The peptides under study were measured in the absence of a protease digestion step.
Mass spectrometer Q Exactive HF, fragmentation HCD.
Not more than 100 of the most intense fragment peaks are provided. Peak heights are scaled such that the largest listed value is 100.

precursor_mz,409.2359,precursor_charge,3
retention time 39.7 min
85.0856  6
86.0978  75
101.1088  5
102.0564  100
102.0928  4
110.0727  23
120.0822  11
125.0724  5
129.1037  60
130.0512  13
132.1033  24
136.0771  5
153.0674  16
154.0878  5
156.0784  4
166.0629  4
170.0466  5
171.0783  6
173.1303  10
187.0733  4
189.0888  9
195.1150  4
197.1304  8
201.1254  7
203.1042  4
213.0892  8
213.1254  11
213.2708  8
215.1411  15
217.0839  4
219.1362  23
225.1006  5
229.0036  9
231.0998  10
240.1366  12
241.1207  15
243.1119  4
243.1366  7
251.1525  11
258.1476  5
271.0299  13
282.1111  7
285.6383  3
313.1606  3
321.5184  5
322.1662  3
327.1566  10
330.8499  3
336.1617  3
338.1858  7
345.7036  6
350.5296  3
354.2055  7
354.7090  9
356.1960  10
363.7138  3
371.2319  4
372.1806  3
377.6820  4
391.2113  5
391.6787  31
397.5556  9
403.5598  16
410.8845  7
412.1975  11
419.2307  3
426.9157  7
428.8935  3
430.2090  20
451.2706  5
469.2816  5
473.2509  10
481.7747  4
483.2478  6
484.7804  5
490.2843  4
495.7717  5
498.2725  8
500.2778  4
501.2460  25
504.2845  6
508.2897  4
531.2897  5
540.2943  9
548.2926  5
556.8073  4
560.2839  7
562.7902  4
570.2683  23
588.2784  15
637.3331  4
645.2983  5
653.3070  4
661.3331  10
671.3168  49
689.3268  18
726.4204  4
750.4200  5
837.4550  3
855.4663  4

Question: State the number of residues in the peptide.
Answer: 10 residues in total.

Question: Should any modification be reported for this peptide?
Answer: None to report.

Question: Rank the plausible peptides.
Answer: KELEEKIHSL
Confidence in the match: 99%

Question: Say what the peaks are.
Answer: 86.10 immonium L/I, 101.11 a1, 102.06 immonium E, 110.07 immonium H, 132.10 y1, 201.13 y2-H2O, 219.14 y2, 240.14 b2-H2O, 241.12 b2-NH3, 258.15 b2, 338.19 y3-H2O, 354.21 b3-NH3, 354.71 y6-H2O^2, 356.20 y3, 363.71 y6^2, 371.23 b3, 372.18 int(ELE), 403.56 precursor-NH3^3, 419.23 y7-H2O^2, 451.27 y4-H2O, 469.28 y4, 483.25 b4-NH3, 484.78 y8^2, 495.77 b8-NH3^2, 500.28 b4, 504.28 b8^2, 508.29 int(EKIH), 540.29 y9-H2O^2, 726.42 y6, 837.46 y7-H2O, 855.47 y7

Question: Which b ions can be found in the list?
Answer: b2, b3, b4 and b8.

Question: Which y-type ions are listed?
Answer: y1, y2, y3, y4, y6, y7 and y8.

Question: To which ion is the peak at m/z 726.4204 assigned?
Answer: That's y6 at m/z 726.4204, in other words the last 6 residues (EKIHSL), charge 1+.